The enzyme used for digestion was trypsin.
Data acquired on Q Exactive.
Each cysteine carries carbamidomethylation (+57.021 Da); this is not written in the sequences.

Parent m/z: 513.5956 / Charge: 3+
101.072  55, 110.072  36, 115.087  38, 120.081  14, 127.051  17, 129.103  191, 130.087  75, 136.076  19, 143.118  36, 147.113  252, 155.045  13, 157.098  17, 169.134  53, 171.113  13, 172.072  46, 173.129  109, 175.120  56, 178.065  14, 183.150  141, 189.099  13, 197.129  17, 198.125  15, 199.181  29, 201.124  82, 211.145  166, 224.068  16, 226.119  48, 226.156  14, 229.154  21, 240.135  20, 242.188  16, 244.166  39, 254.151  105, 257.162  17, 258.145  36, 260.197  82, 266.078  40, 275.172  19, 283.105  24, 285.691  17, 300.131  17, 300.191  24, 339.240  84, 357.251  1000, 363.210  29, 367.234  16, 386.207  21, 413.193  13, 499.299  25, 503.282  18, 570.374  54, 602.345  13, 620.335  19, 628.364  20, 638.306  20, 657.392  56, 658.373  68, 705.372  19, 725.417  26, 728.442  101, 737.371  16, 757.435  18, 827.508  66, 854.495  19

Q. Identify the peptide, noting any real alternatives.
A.
1. NGQPQFHQVVEQK	99%

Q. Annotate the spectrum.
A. [(101.072, "imm. Q"), (110.072, "imm. H"), (120.081, "imm. F"), (129.103, "y1-H2O"), (130.087, "y1-NH3"), (147.113, "y1"), (155.045, "b2-NH3"), (172.072, "b2"), (257.162, "y2-H2O"), (258.145, "y2-NH3"), (275.172, "y2"), (283.105, "b3-NH3"), (300.131, "b3"), (386.207, "y3-H2O"), (503.282, "y4"), (620.335, "y10²⁺")]

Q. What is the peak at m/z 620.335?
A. mz=620.335; ion=y10²⁺; description=the last 10 residues (PQFHQVVEQK), charge 2+

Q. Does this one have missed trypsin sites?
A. Zero missed sites.